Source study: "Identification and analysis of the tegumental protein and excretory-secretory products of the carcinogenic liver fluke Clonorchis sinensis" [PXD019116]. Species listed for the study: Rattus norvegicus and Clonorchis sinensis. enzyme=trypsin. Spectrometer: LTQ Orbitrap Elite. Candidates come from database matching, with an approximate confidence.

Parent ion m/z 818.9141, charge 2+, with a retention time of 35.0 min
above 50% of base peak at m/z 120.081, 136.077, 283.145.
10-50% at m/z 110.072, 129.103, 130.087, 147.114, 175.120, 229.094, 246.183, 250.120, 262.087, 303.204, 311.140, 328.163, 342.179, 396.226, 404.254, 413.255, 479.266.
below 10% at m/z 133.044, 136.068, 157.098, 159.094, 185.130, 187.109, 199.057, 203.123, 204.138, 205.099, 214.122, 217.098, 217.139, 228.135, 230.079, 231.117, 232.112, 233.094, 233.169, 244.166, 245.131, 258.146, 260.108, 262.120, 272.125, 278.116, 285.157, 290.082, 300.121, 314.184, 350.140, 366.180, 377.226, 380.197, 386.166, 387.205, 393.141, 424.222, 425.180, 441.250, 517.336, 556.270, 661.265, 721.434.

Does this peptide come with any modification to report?
No, none to report.

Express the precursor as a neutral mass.
It comes to 1635.814 Da, via (m/z − 1.00728) × 2.

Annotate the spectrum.
  147.114 y1
  246.183 y2
  303.204 y3
  404.254 y4
  517.336 y5
  721.434 y7
  311.140 b2
  425.180 b3
  129.103 y1-18
  130.087 y1-17
  283.145 a2
  157.098 int(VG)
  205.099 int(GF)
  230.079 int(ND)
  250.120 int(NY-28)
  258.146 int(TGV)
  262.120 int(FN)
  272.125 int(DVG)
  278.116 int(NY)
  386.166 int(NDVG)
  393.141 int(YND)
  120.081 imm. F
  136.077 imm. Y

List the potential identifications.
YFNYNDVGFITGVK (confidence 0.99)

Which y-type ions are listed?
y1, y2, y3, y4, y5 and y7.

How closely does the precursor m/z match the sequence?
Theoretical m/z 818.9039; mass error +12.4 ppm.

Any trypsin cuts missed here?
No missed sites.

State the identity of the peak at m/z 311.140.
The ion b2 gives the peak at m/z 311.140; it corresponds to the first 2 residues (YF), charge 1+.